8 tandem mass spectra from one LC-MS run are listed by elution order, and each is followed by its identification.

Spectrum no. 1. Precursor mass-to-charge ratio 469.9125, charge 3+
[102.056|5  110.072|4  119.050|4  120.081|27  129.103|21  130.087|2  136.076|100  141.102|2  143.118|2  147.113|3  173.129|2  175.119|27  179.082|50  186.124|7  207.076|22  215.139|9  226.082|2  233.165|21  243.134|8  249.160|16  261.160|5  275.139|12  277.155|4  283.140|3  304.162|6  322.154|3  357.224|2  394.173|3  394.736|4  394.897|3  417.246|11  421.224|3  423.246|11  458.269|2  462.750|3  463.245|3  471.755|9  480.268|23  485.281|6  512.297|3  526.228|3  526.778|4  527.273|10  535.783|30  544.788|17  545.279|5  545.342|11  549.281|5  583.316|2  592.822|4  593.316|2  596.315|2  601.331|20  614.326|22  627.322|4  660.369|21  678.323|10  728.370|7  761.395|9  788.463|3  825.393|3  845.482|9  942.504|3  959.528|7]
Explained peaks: y1 +R = 175.12, y2 +E = 304.16, y3 +L = 417.25, y4 +K = 545.34, y5 +D = 660.37, y6 +K = 788.46, y6++ = 394.74, y7 +G = 845.48, y7++ = 423.25, y8 +N = 959.53, y8++ = 480.27, y9++ +E = 544.79, y10++ +L = 601.33, b1 +(+43.01)-Y = 207.08, y8-NH3 = 942.50, y8-NH3++ = 471.76, y9-H2O++ = 535.78, y10-NH3++ = 592.82, a1 = 179.08, int GK = 186.12, int LE-CO = 215.14, int LE = 243.13, imm(E) = 102.06, imm(Y) = 136.08
Suggested sequence: (+43.01)-YLENGKDKLER (0.99)
Calculated mass: 1406.7154 Da
Observed mass: 1406.716 Da

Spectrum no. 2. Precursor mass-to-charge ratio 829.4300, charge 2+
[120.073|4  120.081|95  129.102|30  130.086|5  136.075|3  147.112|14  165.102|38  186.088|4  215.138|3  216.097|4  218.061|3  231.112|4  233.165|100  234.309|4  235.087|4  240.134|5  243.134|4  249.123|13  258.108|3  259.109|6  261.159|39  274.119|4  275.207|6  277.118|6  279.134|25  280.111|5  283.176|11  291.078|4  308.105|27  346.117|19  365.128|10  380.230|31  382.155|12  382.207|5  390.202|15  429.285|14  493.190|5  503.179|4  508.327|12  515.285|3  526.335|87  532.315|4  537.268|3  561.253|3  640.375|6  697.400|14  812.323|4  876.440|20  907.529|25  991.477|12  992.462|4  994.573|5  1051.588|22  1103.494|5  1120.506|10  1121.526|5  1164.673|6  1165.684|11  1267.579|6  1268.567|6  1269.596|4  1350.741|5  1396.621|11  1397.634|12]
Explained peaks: y1 +K = 147.11, y2 +K = 275.21, y4 +PG = 429.29, y5 +P = 526.34, y6 +N = 640.38, y7 +G = 697.40, y9 +PL = 907.53, y10 +S = 994.57, y11 +G = 1051.59, y12 +L = 1164.67, b2 +FC(+57.02) = 308.11, b3 +G = 365.13, b4 +Q = 493.19, y1-H2O = 129.10, y1-NH3 = 130.09, a2 = 280.11, int PGK = 283.18, int C(+57.02)GQ = 346.12, int PPGK = 380.23, int PLGN = 382.21, imm(F) = 120.08, y12 isotope = 1165.68
Suggested sequence: FC(+57.02)GQLGSPLGNPPGKK at M+1 (0.90)
Calculated mass: 1655.8454 Da
Observed mass: 1656.845 Da (M+1 peak)

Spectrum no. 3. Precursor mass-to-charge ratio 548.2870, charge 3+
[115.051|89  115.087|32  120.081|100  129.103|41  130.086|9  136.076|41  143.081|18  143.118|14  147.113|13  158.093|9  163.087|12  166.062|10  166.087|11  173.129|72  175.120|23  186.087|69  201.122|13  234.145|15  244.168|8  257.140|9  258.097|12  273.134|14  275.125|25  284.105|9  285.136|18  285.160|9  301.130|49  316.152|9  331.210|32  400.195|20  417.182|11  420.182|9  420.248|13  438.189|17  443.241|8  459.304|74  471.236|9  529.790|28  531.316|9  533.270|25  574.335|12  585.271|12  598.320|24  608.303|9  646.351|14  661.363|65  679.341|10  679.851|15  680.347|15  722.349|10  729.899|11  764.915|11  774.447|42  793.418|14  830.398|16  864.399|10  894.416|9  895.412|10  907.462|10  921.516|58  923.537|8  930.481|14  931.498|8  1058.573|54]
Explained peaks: y1 +K = 147.11, y4 +GVR = 459.30, y5 +D = 574.34, y6 +S = 661.36, y7 +I = 774.45, y8 +F = 921.52, y9 +H = 1058.57, y9++ = 529.79, y10++ +H = 598.32, y11++ +Y = 679.85, b1 +(+43.01)-A = 115.05, b2 +A = 186.09, b3 +V = 285.16, y1-H2O = 129.10, y1-NH3 = 130.09, a2 = 158.09, int IS-CO = 173.13, int IS = 201.12, int HF-CO = 257.14, int YH-CO = 273.13, int HH = 275.13, int HF = 285.14, int YH = 301.13, int ISD = 316.15, int YHH = 438.19, int AVYH = 471.24, imm(F) = 120.08, imm(Y) = 136.08, y11++ isotope = 680.35
Suggested sequence: (+43.01)-AAVYHHFISDGVRK (0.99)
Calculated mass: 1641.8376 Da
Observed mass: 1641.839 Da

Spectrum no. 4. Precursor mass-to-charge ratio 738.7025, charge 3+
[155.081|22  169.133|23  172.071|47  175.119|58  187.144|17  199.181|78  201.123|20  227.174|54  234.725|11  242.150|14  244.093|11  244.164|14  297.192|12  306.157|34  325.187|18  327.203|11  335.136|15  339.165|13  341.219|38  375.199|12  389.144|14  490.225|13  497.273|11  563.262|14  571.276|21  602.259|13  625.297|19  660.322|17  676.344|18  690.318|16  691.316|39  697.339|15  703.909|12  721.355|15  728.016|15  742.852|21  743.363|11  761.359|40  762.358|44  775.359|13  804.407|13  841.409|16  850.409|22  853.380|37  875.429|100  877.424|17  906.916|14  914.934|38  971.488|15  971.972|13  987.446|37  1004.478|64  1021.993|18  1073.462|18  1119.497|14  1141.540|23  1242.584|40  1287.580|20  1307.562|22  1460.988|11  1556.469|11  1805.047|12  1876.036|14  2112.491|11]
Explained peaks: y1 +R = 175.12, y2 +M = 306.16, y4 +QE = 563.26, y5 +I = 676.34, y6 +Q = 804.41, y7 +A = 875.43, y8 +E = 1004.48, y9 +H = 1141.54, y9++ = 571.28, y10 +T = 1242.58, y12++ +AK = 721.36, y14++ +EE = 850.41, y15++ +E = 914.93, y16++ +L = 971.49, y17++ +T = 1021.99, y8-NH3 = 987.45, y14-H2O++ = 841.41, b4-H2O = 497.27, b12-NH3++ = 697.34, b13-NH3++ = 761.36, int QI = 242.15
Suggested sequence: (+43.01)-KTLEEEAKTHEAQIQEMR (0.99)
Calculated mass: 2213.0746 Da
Observed mass: 2213.086 Da

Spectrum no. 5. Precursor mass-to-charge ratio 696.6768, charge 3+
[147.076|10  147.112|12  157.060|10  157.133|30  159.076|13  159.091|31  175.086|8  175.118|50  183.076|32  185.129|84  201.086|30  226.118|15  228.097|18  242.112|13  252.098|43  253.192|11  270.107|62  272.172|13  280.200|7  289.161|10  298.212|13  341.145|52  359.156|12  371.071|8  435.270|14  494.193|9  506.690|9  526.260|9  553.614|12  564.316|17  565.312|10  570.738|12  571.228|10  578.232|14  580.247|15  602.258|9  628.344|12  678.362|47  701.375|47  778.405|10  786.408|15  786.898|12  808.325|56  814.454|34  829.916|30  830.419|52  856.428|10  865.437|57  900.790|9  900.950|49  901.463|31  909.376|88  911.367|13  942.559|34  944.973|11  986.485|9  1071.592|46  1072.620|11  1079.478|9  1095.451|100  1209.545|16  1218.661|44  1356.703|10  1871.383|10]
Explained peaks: y1 +R = 175.12, y3 +IF = 435.27, y4 +E = 564.32, y5 +H = 701.38, y6 +L = 814.45, y7 +K = 942.56, y8 +E = 1071.59, y9 +F = 1218.66, y10++ +H = 678.36, y12++ +SE = 786.41, y13++ +S = 829.92, y14++ +A = 865.44, y15++ +A = 900.95, b2 +(+42.01)-AS = 201.09, b4 +SA = 359.16, y14-H2O++ = 856.43, b2-H2O = 183.08, b3-H2O = 270.11, b4-H2O = 341.15, int SA = 159.08, y13++ isotope = 830.42
Suggested sequence: (+42.01)-ASSAASSEHFEKLHEIFR (0.99)
Calculated mass: 2087.0072 Da
Observed mass: 2087.009 Da

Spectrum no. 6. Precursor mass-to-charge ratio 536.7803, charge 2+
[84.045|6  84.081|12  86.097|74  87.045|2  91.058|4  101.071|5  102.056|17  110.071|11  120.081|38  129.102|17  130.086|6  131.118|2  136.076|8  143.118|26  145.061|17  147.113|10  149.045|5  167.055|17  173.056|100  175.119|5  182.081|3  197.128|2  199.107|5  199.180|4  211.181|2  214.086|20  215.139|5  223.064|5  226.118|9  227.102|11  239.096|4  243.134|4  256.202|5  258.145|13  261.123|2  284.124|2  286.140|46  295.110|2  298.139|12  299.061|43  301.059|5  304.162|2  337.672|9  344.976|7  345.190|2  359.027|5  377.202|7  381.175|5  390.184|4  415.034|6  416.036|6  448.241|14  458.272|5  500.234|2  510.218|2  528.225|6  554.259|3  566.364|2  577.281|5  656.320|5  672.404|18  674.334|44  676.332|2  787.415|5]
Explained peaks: y1 +K = 147.11, y3 +TE = 377.20, y4 +A = 448.24, y5 +E = 577.28, y6 +P = 674.33, y6++ = 337.67, y7 +I = 787.42, b1 +(+43.01)-E = 173.06, b2 +L = 286.14, y1-H2O = 129.10, y1-NH3 = 130.09, y6-H2O = 656.32, a1 = 145.06, a2 = 258.15, int PE-CO = 199.11, int PE = 227.10, int PEA = 298.14, int PEATE = 528.23, imm(E-H2O) = 84.05, imm(K-NH3) = 84.08, imm(L/I) = 86.10, imm(E) = 102.06
Suggested sequence: (+43.01)-ELIPEATEK (0.99)
Calculated mass: 1071.5448 Da
Observed mass: 1071.546 Da

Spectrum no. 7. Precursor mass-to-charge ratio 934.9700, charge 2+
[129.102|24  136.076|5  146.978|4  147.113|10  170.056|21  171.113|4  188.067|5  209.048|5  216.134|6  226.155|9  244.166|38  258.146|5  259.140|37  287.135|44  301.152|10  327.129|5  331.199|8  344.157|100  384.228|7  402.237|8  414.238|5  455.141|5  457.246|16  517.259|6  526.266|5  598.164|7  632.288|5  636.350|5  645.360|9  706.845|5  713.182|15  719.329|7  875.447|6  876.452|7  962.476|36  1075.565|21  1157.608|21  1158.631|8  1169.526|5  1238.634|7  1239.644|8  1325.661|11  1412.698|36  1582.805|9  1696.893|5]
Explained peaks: y1 +K = 147.11, y2 +P = 244.17, y3 +S = 331.20, y4 +A = 402.24, y5 +D = 517.26, y6 +K = 645.36, y8 +TE = 875.45, y9 +S = 962.48, y10 +L = 1075.57, y11 +Y = 1238.63, y12 +S = 1325.66, y13 +S = 1412.70, y13++ = 706.85, y15 +GL = 1582.81, b2 +(+43.01)-SG = 188.07, b3 +V = 287.14, b4 +G = 344.16, b5 +L = 457.25, y1-H2O = 129.10, y2-H2O = 226.16, y4-H2O = 384.23, b2-H2O = 170.06, b6-H2O = 526.27, a3 = 259.14, int GL = 171.11, int EK = 258.15, imm(Y) = 136.08, y8 isotope = 876.45, y11 isotope = 1239.64
Suggested sequence: (+43.01)-SGVGLSSYLSTEKDASPK (0.99)
Calculated mass: 1867.9163 Da
Observed mass: 1867.925 Da

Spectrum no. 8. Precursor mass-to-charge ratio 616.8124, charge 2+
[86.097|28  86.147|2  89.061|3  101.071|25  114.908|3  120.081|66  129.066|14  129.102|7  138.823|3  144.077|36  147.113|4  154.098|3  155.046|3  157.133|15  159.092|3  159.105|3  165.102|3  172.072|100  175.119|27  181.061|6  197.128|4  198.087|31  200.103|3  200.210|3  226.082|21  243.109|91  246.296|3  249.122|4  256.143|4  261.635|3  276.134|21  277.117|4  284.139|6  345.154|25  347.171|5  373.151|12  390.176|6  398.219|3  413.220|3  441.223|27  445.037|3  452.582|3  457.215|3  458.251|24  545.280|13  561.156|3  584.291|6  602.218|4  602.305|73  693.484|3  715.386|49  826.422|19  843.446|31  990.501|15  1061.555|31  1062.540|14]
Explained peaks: y1 +R = 175.12, y3 +PW = 458.25, y4 +S = 545.28, y5 +G = 602.31, y6 +I = 715.39, y7 +Q = 843.45, y9 +AF = 1061.56, b1 +(+43.01)-Q = 172.07, b2 +A = 243.11, b3 +F = 390.18, y3-NH3 = 441.22, y5-H2O = 584.29, y7-NH3 = 826.42, y7-H2O++ = 413.22, b2-NH3 = 226.08, b3-NH3 = 373.15, a1 = 144.08, int PW-CO = 256.14, int FQ = 276.13, int PW = 284.14, int AFQ = 347.17, imm(L/I) = 86.10, imm(Q) = 101.07, imm(F) = 120.08, imm(W) = 159.09
Suggested sequence: (+43.01)-QAFQIGSPWR (0.99)
Calculated mass: 1231.6098 Da
Observed mass: 1231.610 Da

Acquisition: The sample analysed here came from Homo sapiens. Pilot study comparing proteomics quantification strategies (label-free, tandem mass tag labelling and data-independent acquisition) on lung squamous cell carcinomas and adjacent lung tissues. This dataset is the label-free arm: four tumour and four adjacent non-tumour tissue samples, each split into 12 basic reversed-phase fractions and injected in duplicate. The sample: material: lung tissue; clinical group: adjacent non-tumor lung; method: label-free LC-MS/MS, Q Exactive, basic reversed-phase fractionation; fraction: bRPLC fraction 04. The sample was digested using trypsin. Fragmented by HCD.